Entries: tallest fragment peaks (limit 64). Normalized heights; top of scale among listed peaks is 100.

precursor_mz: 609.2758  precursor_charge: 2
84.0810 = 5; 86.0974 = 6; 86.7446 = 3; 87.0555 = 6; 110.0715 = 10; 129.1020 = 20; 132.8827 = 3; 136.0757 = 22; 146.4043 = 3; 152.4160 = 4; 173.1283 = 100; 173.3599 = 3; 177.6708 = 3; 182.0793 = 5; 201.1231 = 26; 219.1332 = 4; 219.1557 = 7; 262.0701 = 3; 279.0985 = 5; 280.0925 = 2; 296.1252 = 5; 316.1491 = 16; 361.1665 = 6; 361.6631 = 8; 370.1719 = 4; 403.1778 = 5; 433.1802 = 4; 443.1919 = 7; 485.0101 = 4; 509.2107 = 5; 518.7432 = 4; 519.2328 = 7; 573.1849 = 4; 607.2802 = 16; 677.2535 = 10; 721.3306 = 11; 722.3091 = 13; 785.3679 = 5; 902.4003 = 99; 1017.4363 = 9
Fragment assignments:
ion	m/z
y1	182.08
y2	296.13
y3	433.18
y5	677.25
y6^2	403.18
y7	902.40
y8	1017.44
y8^2	509.21
b2	201.12
b3	316.15
b7	785.37
b9^2	518.74
y2-17	279.10
y7-17^2	443.19
a2	173.13
internal-PKEDH	607.28
internal-PKEDHN	721.33
immonium K-17	84.08
immonium L/I	86.10
immonium N	87.06
immonium H	110.07
immonium Y	136.08
Candidates:
1. SIDPKEDHNY | 0.99
Elemental formula: C52H76N14O20 | Precursor error: +0.8 ppm | Explained intensity: 79% | Bonds covered: 7 of 9 | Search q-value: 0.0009 | Observed mass: 1216.537 Da

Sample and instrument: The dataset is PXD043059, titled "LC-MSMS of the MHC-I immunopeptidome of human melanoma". Sample origin: Homo sapiens. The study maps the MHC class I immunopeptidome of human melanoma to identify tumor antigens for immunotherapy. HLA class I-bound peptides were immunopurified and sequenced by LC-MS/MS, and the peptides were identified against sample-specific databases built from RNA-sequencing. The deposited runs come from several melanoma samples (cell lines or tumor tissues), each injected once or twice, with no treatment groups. No protease step here; the peptides were measured undigested. Recorded on orbitrap.